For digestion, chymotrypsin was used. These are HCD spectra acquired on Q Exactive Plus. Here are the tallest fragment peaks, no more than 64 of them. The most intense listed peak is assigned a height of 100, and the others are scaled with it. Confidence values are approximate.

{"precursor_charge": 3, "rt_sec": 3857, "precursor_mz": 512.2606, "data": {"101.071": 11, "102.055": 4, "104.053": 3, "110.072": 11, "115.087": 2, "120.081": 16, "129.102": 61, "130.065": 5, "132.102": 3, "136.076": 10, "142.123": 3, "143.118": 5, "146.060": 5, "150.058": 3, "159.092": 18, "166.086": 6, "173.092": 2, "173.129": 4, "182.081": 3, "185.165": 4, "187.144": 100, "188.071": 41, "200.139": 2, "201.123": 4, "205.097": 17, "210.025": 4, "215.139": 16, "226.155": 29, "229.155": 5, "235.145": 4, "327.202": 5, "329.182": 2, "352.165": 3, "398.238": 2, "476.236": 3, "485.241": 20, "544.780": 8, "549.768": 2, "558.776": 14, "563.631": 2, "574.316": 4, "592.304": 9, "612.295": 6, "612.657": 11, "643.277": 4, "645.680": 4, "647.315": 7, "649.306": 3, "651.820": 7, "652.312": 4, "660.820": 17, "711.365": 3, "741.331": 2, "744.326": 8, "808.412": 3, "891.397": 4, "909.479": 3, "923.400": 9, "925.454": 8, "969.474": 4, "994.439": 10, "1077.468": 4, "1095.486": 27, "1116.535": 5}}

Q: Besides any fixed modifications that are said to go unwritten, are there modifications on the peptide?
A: Negative.

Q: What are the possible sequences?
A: TLPKTAGGDRADFW
Match probability: 0.99
Could also be: nothing close

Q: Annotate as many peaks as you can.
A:
- a2, 187.14
- PK internal, 226.16
- y10, 1095.49
- imm. W, 159.09
- y1, 205.10
- y12²⁺, 660.82
- b2, 215.14
- imm. F, 120.08
- y9, 994.44
- b12²⁺, 592.30
- y8, 923.40
- y12-H2O²⁺, 651.82
- y11²⁺, 612.30
- PKT internal, 327.20
- y12-NH3²⁺, 652.31
- y10-H2O, 1077.47
- y2, 352.17
- PKTA internal, 398.24
- TA internal, 173.09

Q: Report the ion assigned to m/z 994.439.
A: m/z 994.439 is identified as y9, representing the last 9 residues (AGGDRADFW), charge 1+.

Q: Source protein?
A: Tight junction protein 1 (TJP1, Q07157), residues 589 to 602.

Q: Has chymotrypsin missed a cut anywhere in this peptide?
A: The sequence shows 1: after F13.